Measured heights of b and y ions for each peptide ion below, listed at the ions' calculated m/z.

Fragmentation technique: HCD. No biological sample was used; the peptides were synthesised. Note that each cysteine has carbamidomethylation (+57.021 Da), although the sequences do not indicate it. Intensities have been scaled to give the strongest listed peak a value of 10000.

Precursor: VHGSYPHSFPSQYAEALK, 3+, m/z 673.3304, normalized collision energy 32
- [147.11, 2620] (y1+)
- [237.13, 10000] (b2+)
- [260.20, 1252] (y2+)
- [294.16, 888] (b3+)
- [321.16, 212] (b6++)
- [331.23, 1348] (y3+)
- [381.19, 559] (b4+)
- [389.69, 3118] (b7++)
- [433.20, 3408] (b8++)
- [460.28, 1097] (y4+)
- [503.76, 1709] (y9++)
- [506.74, 443] (b9++)
- [531.31, 1694] (y5+)
- [544.25, 2194] (b5+)
- [577.30, 432] (y10++)
- [641.30, 1986] (b6+)
- [662.81, 1104] (b12++)
- [689.34, 530] (y12++)
- [694.38, 1512] (y6+)
- [737.87, 1656] (y13++)
- [744.34, 751] (b13++)
- [778.36, 419] (b7+)
- [779.86, 601] (b14++)
- [822.44, 1323] (y7+)
- [844.38, 883] (b15++)
- [865.40, 403] (b8+)
- [891.43, 2610] (y16++)
- [909.47, 1519] (y8+)
- [959.96, 296] (y17++)
- [1006.52, 8311] (y9+)
- [1012.46, 569] (b9+)
- [1153.59, 1733] (y10+)
- [1240.62, 2363] (y11+)
- [1324.61, 182] (b12+)
- [1377.68, 423] (y12+)
- [1474.73, 213] (y13+)

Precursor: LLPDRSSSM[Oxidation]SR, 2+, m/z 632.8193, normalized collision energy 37
- [175.12, 10000] (y1+)
- [227.18, 4216] (b2+)
- [262.15, 3857] (y2+)
- [413.70, 7593] (y7++)
- [496.22, 645] (y4+)
- [519.74, 4368] (y9++)
- [576.28, 529] (y10++)
- [583.25, 511] (y5+)
- [595.36, 1553] (b5+)
- [670.28, 1732] (y6+)

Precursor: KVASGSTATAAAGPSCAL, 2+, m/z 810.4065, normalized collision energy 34
- [132.10, 1561] (y1+)
- [203.14, 2107] (y2+)
- [228.17, 679] (b2+)
- [299.21, 1660] (b3+)
- [363.17, 7402] (y3+)
- [402.22, 495] (b9++)
- [437.74, 1846] (b10++)
- [443.26, 795] (b5+)
- [450.20, 900] (y4+)
- [473.25, 3281] (b11++)
- [508.77, 1729] (b12++)
- [530.29, 1254] (b6+)
- [537.28, 1416] (b13++)
- [547.25, 9600] (y5+)
- [585.81, 425] (b14++)
- [604.28, 9355] (y6+)
- [631.34, 1688] (b7+)
- [675.31, 3665] (y7+)
- [702.38, 2847] (b8+)
- [746.35, 1609] (y8+)
- [803.43, 2837] (b9+)
- [817.39, 636] (y9+)
- [874.46, 5127] (b10+)
- [945.50, 8062] (b11+)
- [1016.54, 10000] (b12+)
- [1073.56, 9399] (b13+)
- [1257.64, 825] (b15+)

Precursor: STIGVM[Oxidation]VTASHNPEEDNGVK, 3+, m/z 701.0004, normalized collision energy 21
- [147.11, 88] (y1+)
- [189.09, 1466] (b2+)
- [302.17, 304] (b3+)
- [359.19, 726] (b4+)
- [417.25, 241] (y4+)
- [444.21, 263] (y8++)
- [458.26, 576] (b5+)
- [501.23, 89] (y9++)
- [532.27, 73] (y5+)
- [569.76, 164] (y10++)
- [605.30, 149] (b6+)
- [607.80, 265] (b12++)
- [613.28, 290] (y11++)
- [648.79, 950] (y12++)
- [661.32, 129] (y6+)
- [699.32, 1384] (y13++)
- [704.36, 151] (b7+)
- [720.84, 53] (b14++)
- [748.85, 1173] (y14++)
- [790.36, 258] (y7+)
- [805.41, 107] (b8+)
- [822.37, 4307] (y15++)
- [842.88, 78] (b16++)
- [871.90, 1611] (y16++)
- [876.45, 53] (b9+)
- [887.41, 609] (y8+)
- [900.42, 10000] (y17++)
- [928.41, 53] (b18++)
- [956.96, 3345] (y18++)
- [1001.45, 202] (y9+)
- [1214.58, 86] (b12+)
- [1225.54, 48] (y11+)
- [1397.63, 40] (y13+)

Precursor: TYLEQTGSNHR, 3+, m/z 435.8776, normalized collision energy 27
- [175.12, 515] (y1+)
- [265.12, 2654] (b2+)
- [285.64, 293] (y5++)
- [312.18, 300] (y2+)
- [336.16, 326] (y6++)
- [378.20, 312] (b3+)
- [400.19, 1553] (y7++)
- [426.22, 418] (y3+)
- [464.72, 2468] (y8++)
- [507.24, 200] (b4+)
- [513.25, 987] (y4+)
- [521.26, 10000] (y9++)
- [570.27, 1875] (y5+)
- [602.79, 1603] (y10++)
- [635.30, 102] (b5+)
- [671.32, 2068] (y6+)
- [799.38, 1425] (y7+)
- [928.42, 329] (y8+)

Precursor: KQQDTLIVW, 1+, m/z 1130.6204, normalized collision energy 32
- [205.10, 268] (y1+)
- [257.16, 1271] (b2+)
- [304.17, 311] (y2+)
- [385.22, 1904] (b3+)
- [500.25, 3967] (b4+)
- [601.29, 1858] (b5+)
- [714.38, 6953] (b6+)
- [827.46, 10000] (b7+)
- [926.53, 7192] (b8+)

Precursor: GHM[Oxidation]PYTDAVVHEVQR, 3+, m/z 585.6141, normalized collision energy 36
- [175.12, 1499] (y1+)
- [195.09, 10000] (b2+)
- [303.18, 687] (y2+)
- [334.68, 4094] (y5++)
- [342.12, 2810] (b3+)
- [384.21, 1105] (y6++)
- [402.25, 2393] (y3+)
- [409.66, 146] (b7++)
- [433.75, 336] (y7++)
- [439.18, 67] (b4+)
- [445.18, 233] (b8++)
- [469.26, 671] (y8++)
- [526.78, 348] (y9++)
- [531.29, 4685] (y4+)
- [577.30, 892] (y10++)
- [602.24, 196] (b5+)
- [658.83, 672] (y11++)
- [668.35, 8179] (y5+)
- [703.29, 155] (b6+)
- [707.36, 1443] (y12++)
- [767.42, 5630] (y6+)
- [780.88, 147] (y13++)
- [818.31, 392] (b7+)
- [866.48, 1897] (y7+)
- [889.35, 1100] (b8+)
- [937.52, 2051] (y8+)
- [988.42, 511] (b9+)
- [1052.55, 1863] (y9+)
- [1087.49, 109] (b10+)
- [1153.60, 3091] (y10+)
- [1316.66, 1090] (y11+)
- [1413.71, 123] (y12+)

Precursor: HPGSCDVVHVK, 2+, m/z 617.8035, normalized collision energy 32
- [147.11, 944] (y1+)
- [235.12, 9741] (b2+)
- [246.18, 1591] (y2+)
- [383.24, 2263] (y3+)
- [426.69, 1541] (b8++)
- [495.22, 4194] (b9++)
- [549.27, 10000] (y10++)
- [581.38, 1241] (y5+)
- [852.37, 4243] (b8+)
- [943.47, 1427] (y8+)
- [1000.49, 4929] (y9+)
- [1097.54, 3621] (y10+)

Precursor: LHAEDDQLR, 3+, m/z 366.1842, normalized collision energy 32
- [175.12, 10000] (y1+)
- [251.15, 5757] (b2+)
- [288.20, 4780] (y2+)
- [322.19, 3164] (b3+)
- [416.26, 1930] (y3+)
- [451.23, 1060] (b4+)
- [531.29, 693] (y4+)
- [566.26, 643] (b5+)